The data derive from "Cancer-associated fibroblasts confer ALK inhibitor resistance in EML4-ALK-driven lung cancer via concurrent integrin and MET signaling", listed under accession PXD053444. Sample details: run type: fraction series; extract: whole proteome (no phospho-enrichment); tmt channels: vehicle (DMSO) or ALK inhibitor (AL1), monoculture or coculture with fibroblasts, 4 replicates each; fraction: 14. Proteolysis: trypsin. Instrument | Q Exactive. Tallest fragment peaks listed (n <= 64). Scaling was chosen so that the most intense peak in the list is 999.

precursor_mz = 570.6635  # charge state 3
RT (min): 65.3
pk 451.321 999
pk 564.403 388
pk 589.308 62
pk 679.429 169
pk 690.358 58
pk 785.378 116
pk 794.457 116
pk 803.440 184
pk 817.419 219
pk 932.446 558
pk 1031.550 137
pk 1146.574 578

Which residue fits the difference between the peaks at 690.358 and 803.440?
The separation is 113.082, consistent with leucine or isoleucine (L/I) at residue mass 113.084.

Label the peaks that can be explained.
m/z 451.321: y1
m/z 564.403: y2
m/z 679.429: y3
m/z 794.457: y4
m/z 690.358: b6
m/z 803.440: b7
m/z 1031.550: b9
m/z 1146.574: b10

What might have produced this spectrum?
TLFGRDLLDDLK[+304.2071] 99%

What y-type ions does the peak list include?
y1, y2, y3 and y4.

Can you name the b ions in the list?
b6, b7, b9 and b10.